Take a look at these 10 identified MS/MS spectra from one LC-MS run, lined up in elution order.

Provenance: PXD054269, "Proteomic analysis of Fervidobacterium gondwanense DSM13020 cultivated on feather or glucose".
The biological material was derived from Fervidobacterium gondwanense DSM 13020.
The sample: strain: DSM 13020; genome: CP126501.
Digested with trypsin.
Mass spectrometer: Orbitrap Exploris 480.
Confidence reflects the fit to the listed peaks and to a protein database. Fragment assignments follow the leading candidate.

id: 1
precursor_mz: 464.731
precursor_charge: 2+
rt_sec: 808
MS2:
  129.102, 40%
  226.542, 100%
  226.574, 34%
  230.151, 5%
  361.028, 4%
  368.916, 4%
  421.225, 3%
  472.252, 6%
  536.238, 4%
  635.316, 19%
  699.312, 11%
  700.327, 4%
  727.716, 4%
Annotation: y5-CH4SO 635.32 | y5 699.31 | y4-CH4SO 472.25 | b2 230.15 | y3 421.23
Possible identities: {"TKYDVM(ox)R": "highly likely"}
Residues the ladder does not order: T1-K2, Y3-D4, V5-R7

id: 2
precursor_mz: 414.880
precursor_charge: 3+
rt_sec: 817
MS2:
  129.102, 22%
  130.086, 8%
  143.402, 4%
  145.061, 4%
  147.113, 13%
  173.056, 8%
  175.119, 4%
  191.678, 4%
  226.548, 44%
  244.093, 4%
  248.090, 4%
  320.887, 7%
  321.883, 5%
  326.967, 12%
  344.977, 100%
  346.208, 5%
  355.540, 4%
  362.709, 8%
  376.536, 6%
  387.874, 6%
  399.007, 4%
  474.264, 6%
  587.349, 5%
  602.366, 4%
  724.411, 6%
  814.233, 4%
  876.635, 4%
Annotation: y1-H2O 129.10 | y1 147.11 | y1-NH3 130.09 | b2 173.06 | y7(2+) 362.71 | y11(3+) 376.54 | y5 474.26 | y7 724.41 | y4 346.21 | y6 587.35 | b3 244.09 | a2 145.06
Possible identities: {"DGAM(ox)KHIQAGAK": "almost certain"}
Residues the ladder does not order: M4-K5, A9-A11

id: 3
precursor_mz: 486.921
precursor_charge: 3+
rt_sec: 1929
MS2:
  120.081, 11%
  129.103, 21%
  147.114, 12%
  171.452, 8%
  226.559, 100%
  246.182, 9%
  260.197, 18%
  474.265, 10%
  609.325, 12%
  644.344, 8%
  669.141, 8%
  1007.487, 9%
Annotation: y1-H2O 129.10 | y2 260.20 | y5 609.33 | y1 147.11 | Imm-F 120.08 | b4 474.27 | b6-H2O 644.34
Possible identities: {"KPTFTSTSGYEIK": "highly likely"}
Residues the ladder does not order: K1-F4, T5-S8, G9-E11

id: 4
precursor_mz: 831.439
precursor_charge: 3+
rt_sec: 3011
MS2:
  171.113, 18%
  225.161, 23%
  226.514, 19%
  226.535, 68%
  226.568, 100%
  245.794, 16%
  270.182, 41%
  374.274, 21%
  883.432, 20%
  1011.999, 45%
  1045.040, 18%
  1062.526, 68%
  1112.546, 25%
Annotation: y20(2+) 1062.53 | y19(2+) 1012.00 | b3 270.18 | y3 374.27 | y16(2+) 883.43 | b2 171.11
Possible identities: {"IGVVTGTVSQGEDEYRGAEAVVKK": "highly likely"}
Residues the ladder does not order: I1-G2, G6-V8, S9-V21, V22-K24

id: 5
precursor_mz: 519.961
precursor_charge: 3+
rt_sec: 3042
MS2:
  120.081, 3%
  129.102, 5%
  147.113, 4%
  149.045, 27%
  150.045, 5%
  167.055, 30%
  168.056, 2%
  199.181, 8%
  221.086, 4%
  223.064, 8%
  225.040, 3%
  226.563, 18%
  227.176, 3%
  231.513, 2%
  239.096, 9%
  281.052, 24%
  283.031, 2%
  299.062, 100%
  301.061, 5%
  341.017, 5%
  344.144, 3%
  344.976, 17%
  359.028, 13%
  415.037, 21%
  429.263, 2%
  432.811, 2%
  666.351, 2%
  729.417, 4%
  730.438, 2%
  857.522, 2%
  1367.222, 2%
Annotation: a2 199.18 | y1-H2O 129.10 | y7 729.42 | y1 147.11 | b2 227.18 | y8 857.52 | y12(2+) 666.35 | y8(2+) 429.26
Possible identities: {"IIVEDMKANGNLIK": "highly likely"}
Residues the ladder does not order: V3-M6, A8-I13

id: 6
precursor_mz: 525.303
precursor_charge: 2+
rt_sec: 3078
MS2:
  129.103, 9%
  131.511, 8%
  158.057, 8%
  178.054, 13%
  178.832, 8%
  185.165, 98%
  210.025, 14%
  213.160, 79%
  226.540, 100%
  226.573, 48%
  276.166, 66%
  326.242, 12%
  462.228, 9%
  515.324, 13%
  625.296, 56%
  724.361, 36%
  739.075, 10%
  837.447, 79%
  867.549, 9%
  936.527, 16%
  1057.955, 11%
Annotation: a2 185.17 | y7 837.45 | b2 213.16 | y2 276.17 | y5 625.30 | y6 724.36 | y8 936.53 | b3 326.24 | y4 462.23
Possible identities: {"IVLVYADTR": "almost certain"}
Residues the ladder does not order: A6-D7, T8-R9

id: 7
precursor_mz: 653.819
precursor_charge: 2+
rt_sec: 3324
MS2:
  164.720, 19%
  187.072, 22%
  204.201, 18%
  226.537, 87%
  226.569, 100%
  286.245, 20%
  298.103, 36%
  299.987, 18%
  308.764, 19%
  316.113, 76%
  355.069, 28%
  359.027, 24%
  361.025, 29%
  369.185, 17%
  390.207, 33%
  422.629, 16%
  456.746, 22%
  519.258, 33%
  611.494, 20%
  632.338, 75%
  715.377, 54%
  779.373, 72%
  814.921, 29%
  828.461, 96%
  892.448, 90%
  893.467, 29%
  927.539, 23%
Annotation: y7-CH4SO 828.46 | y7 892.45 | b3 316.11 | y5 632.34 | y6 779.37 | y6-CH4SO 715.38 | b3-H2O 298.10 | y4 519.26 | y3 390.21 | b2 187.07
Possible identities: {"EGEVLM(ox)LENTR": "almost certain"}
Residues the ladder does not order: E1-G2, N9-R11

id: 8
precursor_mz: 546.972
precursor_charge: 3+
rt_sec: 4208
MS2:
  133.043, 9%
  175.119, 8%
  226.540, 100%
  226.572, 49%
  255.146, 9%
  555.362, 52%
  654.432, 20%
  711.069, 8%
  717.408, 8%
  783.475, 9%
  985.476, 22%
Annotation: y5 555.36 | b8 985.48 | y6 654.43 | y7 783.48 | y2-NH3 255.15 | Imm-C(cam) 133.04 | y1 175.12
Possible identities: {"DIRPITC(cam)EVGLLPR": "highly likely"}
Residues the ladder does not order: D1-C7, G10-P13

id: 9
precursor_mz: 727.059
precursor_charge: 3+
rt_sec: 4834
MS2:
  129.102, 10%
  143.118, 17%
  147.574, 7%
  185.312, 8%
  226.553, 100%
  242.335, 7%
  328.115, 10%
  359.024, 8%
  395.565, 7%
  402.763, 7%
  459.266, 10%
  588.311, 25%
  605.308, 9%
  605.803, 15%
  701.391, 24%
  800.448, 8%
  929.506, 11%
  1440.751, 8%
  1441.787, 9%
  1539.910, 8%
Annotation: y5 588.31 | y6 701.39 | a2 143.12 | y8 929.51 | y4 459.27 | internal PDD 328.12 | y13 1440.75 | y7 800.45
Possible identities: {"AVPDDLKPLTAEEVLEVANR": "highly likely"}
Residues the ladder does not order: A1-K7, P8-E12, V17-R20

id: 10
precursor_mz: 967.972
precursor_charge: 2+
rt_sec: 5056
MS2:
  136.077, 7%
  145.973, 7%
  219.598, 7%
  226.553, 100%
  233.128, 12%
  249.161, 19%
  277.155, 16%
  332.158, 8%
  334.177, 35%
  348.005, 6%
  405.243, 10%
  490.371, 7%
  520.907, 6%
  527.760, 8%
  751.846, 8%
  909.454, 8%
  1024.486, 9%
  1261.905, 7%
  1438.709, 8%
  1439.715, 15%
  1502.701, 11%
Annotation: b3 334.18 | a2 249.16 | b2 277.16 | y13 1502.70 | y9 1024.49 | y13-CH4SO 1438.71 | y8 909.45 | Imm-Y 136.08
Possible identities: {"LYGVPYAFDGPALM(ox)YNK": "highly likely"}
Residues the ladder does not order: L1-Y2, P5-F8, G10-K17